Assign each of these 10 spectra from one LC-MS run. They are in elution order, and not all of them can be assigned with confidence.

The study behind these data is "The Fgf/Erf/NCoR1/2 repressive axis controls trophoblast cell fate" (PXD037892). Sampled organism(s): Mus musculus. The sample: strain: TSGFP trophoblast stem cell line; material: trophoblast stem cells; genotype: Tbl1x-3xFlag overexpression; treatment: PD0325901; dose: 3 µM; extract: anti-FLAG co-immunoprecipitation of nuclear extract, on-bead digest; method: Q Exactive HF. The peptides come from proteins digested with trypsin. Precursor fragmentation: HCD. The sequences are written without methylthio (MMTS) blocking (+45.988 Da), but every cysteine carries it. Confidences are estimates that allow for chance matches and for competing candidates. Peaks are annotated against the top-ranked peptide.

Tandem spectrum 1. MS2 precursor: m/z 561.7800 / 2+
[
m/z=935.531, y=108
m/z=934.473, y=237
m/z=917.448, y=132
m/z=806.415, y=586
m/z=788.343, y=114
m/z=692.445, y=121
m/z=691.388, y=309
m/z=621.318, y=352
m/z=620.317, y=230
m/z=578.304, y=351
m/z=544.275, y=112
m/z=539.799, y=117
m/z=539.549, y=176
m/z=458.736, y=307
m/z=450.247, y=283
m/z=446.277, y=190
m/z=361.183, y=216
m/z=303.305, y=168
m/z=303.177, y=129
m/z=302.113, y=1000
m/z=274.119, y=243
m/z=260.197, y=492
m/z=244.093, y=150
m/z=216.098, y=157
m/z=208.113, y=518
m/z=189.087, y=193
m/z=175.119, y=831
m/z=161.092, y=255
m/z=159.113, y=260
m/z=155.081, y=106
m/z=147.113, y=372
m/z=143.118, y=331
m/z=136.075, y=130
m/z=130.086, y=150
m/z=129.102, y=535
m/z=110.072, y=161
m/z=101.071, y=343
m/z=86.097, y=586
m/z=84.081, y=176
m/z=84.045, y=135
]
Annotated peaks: 175.119: y(1) +R, 303.177: y(2) +Q, 450.247: y(3) +F, 578.304: y(4) +Q, 691.388: y(5) +L, 806.415: y(6) +D, 934.473: y(7) +Q, 189.087: b(2) +TS, 917.448: y(7)-17, 458.736: y(7)-18^2+, 161.092: a(2), 84.045: Q-17 immonium, 86.097: L/I immonium, 101.071: Q immonium
Candidate sequences:
1. TSQDLQFQR: 99%
Formula: C47H75N15O17
Organism: Mus musculus
Residues the ladder does not order: T1-S2

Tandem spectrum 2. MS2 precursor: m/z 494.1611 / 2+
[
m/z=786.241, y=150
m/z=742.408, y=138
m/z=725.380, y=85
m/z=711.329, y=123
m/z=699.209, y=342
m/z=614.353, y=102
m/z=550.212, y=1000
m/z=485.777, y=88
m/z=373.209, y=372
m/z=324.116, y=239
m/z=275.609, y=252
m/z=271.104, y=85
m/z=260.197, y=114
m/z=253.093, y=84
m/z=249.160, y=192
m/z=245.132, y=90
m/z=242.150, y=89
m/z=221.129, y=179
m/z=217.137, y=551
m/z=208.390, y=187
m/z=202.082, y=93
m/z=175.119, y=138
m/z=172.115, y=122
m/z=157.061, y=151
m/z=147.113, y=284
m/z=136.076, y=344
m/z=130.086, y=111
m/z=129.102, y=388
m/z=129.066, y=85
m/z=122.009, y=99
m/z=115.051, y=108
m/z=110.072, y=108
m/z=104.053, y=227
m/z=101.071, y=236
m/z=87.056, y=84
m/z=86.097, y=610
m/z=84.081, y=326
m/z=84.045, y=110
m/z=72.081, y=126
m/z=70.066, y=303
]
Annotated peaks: 175.119: y(1) +R, 324.116: y(2) +C, 550.212: y(4) +PE, 275.609: y(4)^2+, 699.209: y(5) +C, 786.241: y(6) +S, 115.051: b(2) +GG, 202.082: b(3) +S, 271.104: b(4)-18, 87.056: a(2), 70.066: P immonium, 84.045: E-18 immonium
Candidate sequences:
1. GGSSCPECR: 99%
Formula: C34H58N12O14S4
Organism: Mus musculus
Residues the ladder does not order: P6-E7

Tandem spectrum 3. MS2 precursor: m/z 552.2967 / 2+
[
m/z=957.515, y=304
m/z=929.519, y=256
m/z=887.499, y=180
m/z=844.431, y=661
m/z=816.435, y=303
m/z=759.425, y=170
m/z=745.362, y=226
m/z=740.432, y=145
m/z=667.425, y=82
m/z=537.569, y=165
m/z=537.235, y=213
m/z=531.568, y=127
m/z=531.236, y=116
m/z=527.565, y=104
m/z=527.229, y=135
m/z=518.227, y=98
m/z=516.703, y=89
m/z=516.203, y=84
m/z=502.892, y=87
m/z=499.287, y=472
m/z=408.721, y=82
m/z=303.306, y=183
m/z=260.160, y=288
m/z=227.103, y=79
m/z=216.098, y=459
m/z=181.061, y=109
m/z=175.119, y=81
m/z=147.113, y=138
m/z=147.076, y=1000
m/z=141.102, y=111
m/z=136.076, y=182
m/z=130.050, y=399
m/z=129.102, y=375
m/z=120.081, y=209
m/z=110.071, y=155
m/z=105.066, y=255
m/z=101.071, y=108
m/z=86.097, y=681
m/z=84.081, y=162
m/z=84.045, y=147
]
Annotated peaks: 147.076: y(1) +Q, 260.160: y(2) +I, 745.362: b(7), 844.431: b(8) +V, 957.515: b(9) +I, 130.050: y(1)-17, 816.435: a(8), 929.519: a(9), 227.103: internal PE, 84.045: E-18 immonium, 86.097: L/I immonium, 101.071: Q immonium, 120.081: F immonium
Candidate sequences:
1. FGSRPEAVIQ: 55%

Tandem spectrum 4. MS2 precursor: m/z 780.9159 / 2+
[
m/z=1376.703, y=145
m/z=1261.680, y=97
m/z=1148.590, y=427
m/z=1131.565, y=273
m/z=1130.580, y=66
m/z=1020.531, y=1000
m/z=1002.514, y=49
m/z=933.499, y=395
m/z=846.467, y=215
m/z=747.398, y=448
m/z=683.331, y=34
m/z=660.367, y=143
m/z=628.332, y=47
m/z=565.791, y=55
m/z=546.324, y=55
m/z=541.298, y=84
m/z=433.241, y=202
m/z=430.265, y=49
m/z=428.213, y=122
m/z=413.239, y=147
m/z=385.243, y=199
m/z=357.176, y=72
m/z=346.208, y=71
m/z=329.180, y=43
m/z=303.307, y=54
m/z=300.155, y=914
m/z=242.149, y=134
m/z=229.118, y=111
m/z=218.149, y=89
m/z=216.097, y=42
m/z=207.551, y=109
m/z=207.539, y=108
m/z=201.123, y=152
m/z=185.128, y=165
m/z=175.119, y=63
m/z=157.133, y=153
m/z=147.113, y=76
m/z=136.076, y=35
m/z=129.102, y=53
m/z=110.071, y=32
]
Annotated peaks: 147.113: y(1) +K, 218.149: y(2) +A, 346.208: y(3) +Q, 433.241: y(4) +S, 546.324: y(5) +L, 660.367: y(6) +N, 747.398: y(7) +S, 846.467: y(8) +V, 933.499: y(9) +S, 1020.531: y(10) +S, 1148.590: y(11) +Q, 1261.680: y(12) +L, 1376.703: y(13) +D, 185.128: b(2) +IA, 300.155: b(3) +D, 413.239: b(4) +L, 541.298: b(5) +Q, 628.332: b(6) +S, 129.102: y(1)-18, 201.123: y(2)-17, 329.180: y(3)-17, 1002.514: y(10)-18, 1130.580: y(11)-18, 1131.565: y(11)-17, 565.791: y(11)-18^2+, 157.133: a(2), 385.243: a(4), 216.097: internal QS, 229.118: internal DL, 242.149: internal LQ, 357.176: internal DLQ, 428.213: internal ADLQ
Candidate sequences:
1. IADLQSSVSNLSQAK: 99%
Formula: C65H113N19O25
Organism: Mus musculus
Residues the ladder does not order: I1-A2

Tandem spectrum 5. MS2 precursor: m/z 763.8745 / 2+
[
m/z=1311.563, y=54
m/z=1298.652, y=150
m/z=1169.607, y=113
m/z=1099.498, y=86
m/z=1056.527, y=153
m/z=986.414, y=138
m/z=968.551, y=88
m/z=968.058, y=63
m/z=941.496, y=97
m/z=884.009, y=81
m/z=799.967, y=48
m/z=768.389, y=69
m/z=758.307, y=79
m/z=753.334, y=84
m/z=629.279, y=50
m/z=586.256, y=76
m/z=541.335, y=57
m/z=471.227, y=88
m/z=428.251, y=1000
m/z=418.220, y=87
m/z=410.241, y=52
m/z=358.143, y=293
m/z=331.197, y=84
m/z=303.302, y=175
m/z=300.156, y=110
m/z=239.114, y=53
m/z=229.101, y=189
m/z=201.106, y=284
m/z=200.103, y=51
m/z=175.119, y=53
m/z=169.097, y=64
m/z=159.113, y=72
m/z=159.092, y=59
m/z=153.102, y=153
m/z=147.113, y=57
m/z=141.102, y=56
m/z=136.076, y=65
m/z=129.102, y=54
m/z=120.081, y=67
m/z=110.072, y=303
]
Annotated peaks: 147.113: y(1) +K, 331.197: y(3) +PS, 428.251: y(4) +P, 541.335: y(5) +I, 941.496: y(9), 1056.527: y(10) +D, 1169.607: y(11) +I, 1298.652: y(12) +E, 229.101: b(2) +PM, 358.143: b(3) +E, 471.227: b(4) +I, 586.256: b(5) +D, 758.307: b(7) +GD, 986.414: b(9) +VE, 1099.498: b(10) +I, 129.102: y(1)-18, 410.241: y(4)-18, 201.106: a(2)
Candidate sequences:
1. PMEIDGDVEIPPSK: 99%
Formula: C66H107N15O24S
Organism: Mus musculus
Residues the ladder does not order: P1-M2, G6-D7, V8-E9, P12-S13

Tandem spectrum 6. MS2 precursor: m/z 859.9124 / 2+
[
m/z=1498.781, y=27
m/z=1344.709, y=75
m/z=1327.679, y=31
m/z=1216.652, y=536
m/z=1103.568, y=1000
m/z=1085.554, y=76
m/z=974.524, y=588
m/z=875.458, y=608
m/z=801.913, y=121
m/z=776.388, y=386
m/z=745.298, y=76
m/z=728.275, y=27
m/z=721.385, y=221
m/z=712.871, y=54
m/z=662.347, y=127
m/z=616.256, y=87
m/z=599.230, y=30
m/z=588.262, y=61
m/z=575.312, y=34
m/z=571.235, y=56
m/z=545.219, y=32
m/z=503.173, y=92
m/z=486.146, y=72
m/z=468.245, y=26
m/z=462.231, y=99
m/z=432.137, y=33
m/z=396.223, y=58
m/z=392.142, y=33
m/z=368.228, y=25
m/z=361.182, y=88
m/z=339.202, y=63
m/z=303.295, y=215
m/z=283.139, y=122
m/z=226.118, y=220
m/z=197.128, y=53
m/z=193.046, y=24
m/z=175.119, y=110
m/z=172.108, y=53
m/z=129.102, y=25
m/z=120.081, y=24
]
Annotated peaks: 175.119: y(1) +R, 361.182: y(3) +GE, 462.231: y(4) +T, 575.312: y(5) +L, 662.347: y(6) +S, 776.388: y(7) +N, 875.458: y(8) +V, 974.524: y(9) +V, 1103.568: y(10) +E, 1216.652: y(11) +L, 1344.709: y(12) +Q, 721.385: y(13)^2+ +P, 1498.781: y(14) +G, 503.173: b(5), 616.256: b(6) +L, 745.298: b(7) +E, 1085.554: y(10)-18, 1327.679: y(12)-17, 712.871: y(13)-17^2+, 486.146: b(5)-17, 599.230: b(6)-17, 728.275: b(7)-17, 193.046: a(2), 588.262: a(6), 226.118: internal PQ, 283.139: internal GPQ, 339.202: internal PQL, 396.223: internal GPQL, 432.137: internal CGPQ, 468.245: internal PQLE
Candidate sequences:
1. ACGPQLEVVNSLTGER: 99%
Formula: C70H119N21O25S2
Organism: Mus musculus
Residues the ladder does not order: A1-C2, G14-E15

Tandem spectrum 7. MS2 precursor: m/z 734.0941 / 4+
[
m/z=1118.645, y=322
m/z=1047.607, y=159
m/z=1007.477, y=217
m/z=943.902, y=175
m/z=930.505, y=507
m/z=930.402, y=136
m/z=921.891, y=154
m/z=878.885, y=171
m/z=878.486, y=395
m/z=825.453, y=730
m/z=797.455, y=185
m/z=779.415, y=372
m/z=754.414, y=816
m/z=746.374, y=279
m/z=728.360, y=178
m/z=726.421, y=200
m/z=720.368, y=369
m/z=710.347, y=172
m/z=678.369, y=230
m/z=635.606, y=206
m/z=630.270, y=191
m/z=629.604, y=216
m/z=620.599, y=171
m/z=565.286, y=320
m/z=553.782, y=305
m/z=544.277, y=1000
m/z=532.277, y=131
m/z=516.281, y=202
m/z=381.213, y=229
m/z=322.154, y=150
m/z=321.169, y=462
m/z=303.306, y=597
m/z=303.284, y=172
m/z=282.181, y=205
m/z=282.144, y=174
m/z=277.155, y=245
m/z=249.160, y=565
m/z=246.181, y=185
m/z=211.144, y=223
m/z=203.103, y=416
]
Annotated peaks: 246.181: y(2) +VK, 565.286: y(5) +GCL, 678.369: y(6) +L, 779.415: y(7) +T, 878.486: y(8) +V, 203.103: b(2) +TT
Candidate sequences:
1. TTTAPSVYPLVPGCSDTSGSSVTLGCLVK isolated at M+1: 60%

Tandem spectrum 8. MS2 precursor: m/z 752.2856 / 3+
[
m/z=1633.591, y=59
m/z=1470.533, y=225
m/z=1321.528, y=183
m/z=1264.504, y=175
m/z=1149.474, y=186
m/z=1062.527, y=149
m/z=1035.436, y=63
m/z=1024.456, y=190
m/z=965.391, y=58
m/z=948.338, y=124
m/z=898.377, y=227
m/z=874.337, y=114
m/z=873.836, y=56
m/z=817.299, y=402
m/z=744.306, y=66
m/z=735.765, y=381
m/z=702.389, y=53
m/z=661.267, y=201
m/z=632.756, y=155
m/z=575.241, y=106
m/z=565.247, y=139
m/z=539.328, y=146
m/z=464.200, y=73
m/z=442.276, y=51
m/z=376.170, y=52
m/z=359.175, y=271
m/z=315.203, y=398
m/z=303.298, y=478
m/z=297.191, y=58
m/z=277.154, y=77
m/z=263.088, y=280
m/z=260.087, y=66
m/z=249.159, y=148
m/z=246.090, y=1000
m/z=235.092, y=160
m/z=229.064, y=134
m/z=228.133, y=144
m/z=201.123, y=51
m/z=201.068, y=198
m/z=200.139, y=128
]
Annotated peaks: 315.203: y(3) +PAK, 464.200: y(4) +C, 565.247: y(5) +T, 898.377: y(8) +FAD, 1035.436: y(9) +H, 1149.474: y(11) +GG, 575.241: y(11)^2+, 1264.504: y(12) +N(+0.98), 632.756: y(12)^2+, 1321.528: y(13) +G, 661.267: y(13)^2+, 1470.533: y(14) +C, 735.765: y(14)^2+, 1633.591: y(15) +Y, 817.299: y(15)^2+, 873.836: y(16)^2+ +L, 948.338: y(17)^2+ +C, 246.090: b(2) +MN, 359.175: b(3) +L, 200.139: y(2)-18, 201.123: y(2)-17, 297.191: y(3)-18, 229.064: b(2)-17, 228.133: internal NL, 235.092: internal LC-28, 249.159: internal LY-28, 263.088: internal LC, 277.154: internal LY, 376.170: internal LCL, 874.337: y(16)^2+ iso1
Candidate sequences:
1. MNLCLYCGN(+0.98)GGHFADTCPAK isolated at M+1: 90%
Formula: C92H140N24O28S7
Organism: Mus musculus
Residues the ladder does not order: M1-N2, F13-D15, P18-K20

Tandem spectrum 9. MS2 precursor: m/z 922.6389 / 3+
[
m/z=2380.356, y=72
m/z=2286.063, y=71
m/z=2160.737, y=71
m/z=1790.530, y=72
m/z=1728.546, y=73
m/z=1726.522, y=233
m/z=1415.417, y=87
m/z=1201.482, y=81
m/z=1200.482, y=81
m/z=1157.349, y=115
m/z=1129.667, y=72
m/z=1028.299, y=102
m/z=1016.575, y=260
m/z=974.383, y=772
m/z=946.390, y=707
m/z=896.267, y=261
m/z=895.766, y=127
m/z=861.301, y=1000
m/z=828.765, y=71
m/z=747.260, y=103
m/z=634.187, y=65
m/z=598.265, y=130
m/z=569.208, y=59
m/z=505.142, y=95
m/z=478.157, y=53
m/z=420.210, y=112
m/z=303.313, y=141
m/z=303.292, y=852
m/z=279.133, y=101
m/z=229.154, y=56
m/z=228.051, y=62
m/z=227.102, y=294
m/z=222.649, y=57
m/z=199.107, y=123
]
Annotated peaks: 420.210: y(4), 569.208: y(5) +C, 1028.299: y(8) +CM(+15.99)Y, 1157.349: y(9) +E, 1415.417: y(11) +EE, 1790.530: y(14) +PEC, 895.766: y(14)^2+, 598.265: b(4), 747.260: b(5) +C, 861.301: b(6) +N, 974.383: b(7) +I, 1200.482: b(9) +PE, 1726.522: y(14)-64, 946.390: a(7), 199.107: internal PE-28, 227.102: internal PE, 505.142: internal PECE, 634.187: internal PECEE, 896.267: y(14)^2+ iso1, 1201.482: b(9) iso1
Candidate sequences:
1. RYDYCNIPECEEECM(+15.99)YCSGEK isolated at M+2: 99%
Formula: C109H162N26O40S9
Organism: Mus musculus
Residues the ladder does not order: R1-Y4, P8-E9, C14-Y16, S18-K21

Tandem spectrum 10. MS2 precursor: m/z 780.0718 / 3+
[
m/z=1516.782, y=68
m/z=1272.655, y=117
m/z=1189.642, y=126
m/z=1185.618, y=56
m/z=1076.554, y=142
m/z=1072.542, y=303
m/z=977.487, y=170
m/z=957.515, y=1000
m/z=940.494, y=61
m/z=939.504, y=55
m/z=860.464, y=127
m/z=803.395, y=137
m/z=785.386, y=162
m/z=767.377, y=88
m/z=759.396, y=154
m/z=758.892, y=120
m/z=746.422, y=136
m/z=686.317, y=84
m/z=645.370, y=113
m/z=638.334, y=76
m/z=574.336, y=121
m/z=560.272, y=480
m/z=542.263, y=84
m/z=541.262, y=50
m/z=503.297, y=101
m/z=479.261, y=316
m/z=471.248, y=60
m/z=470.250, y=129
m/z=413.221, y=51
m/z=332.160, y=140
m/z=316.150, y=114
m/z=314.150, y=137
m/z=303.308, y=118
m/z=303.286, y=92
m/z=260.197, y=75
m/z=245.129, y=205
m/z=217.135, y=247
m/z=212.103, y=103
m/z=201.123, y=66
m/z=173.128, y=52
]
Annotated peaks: 260.197: y(2) +LK, 503.297: y(4) +GW, 574.336: y(5) +A, 645.370: y(6) +A, 746.422: y(7) +T, 860.464: y(8) +N, 957.515: y(9) +P, 479.261: y(9)^2+, 1072.542: y(10) +D, 1185.618: y(11) +L, 1272.655: y(12) +S, 245.129: b(2) +ML, 803.395: b(8), 939.504: y(9)-18, 940.494: y(9)-17, 686.317: b(7)-18, 785.386: b(8)-18, 217.135: a(2), 173.128: internal SL-28, 201.123: internal SL, 212.103: internal PN, 316.150: internal SVE
Candidate sequences:
1. MLGSVESVP(+15.99)FSLDPNTAAGWLK isolated at M+3: 90%
Formula: C105H163N25O33S
Organism: Mus musculus
Residues the ladder does not order: M1-L2, G3-V8, P9-F10, G19-W20, L21-K22